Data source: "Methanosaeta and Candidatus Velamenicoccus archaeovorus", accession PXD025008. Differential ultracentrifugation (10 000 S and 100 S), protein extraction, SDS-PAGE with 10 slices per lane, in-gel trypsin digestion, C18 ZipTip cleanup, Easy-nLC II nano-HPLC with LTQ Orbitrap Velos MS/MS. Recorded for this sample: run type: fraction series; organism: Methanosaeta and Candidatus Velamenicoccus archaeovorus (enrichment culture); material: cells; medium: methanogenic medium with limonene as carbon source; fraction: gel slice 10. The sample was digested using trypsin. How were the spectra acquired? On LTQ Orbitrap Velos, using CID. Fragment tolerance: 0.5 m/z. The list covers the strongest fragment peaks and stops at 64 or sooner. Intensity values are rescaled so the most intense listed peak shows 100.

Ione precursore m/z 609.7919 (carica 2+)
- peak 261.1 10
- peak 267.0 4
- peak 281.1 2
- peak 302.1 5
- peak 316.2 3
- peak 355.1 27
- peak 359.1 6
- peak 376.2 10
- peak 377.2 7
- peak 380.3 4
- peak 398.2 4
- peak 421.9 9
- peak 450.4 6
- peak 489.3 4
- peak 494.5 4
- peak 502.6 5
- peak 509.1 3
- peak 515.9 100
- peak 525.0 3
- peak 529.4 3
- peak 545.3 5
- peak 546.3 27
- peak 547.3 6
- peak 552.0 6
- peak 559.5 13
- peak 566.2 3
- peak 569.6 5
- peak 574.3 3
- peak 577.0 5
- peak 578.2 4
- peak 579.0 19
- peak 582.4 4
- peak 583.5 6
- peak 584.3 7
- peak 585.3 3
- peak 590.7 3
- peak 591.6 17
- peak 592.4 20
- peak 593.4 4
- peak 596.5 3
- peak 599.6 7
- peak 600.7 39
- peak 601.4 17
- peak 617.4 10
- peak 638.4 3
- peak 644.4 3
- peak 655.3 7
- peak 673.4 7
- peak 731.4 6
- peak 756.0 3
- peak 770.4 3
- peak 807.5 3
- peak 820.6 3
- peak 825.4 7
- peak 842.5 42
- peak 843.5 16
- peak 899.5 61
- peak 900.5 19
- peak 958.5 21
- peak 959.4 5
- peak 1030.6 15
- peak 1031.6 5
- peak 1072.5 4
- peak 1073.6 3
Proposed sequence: TSMGPQAGLDNK
ID confidence: 0.99
Intensity explained: 65%
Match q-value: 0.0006
Neutral mass: 1217.569 Da
Stretches of unproven order: P5-Q6
Fragment assignments:
  261.1 y2+
  302.1 b3-H2O+
  376.2 y3+
  421.9 y8++
  489.3 y4+
  515.9 y10++
  529.4 y5-NH3+
  546.3 y5+
  547.3 y5+ isotope
  559.5 y11++
  584.3 b6-H2O+
  600.7 precursor-H2O++
  617.4 y6+
  655.3 b7-H2O+
  673.4 b7+
  842.5 y8+
  843.5 b9+
  899.5 y9+
  900.5 y9+ isotope
  958.5 b10+
  959.4 b10+ isotope
  1030.6 y10+
  1031.6 y10+ isotope
  1072.5 b11+
  1073.6 b11+ isotope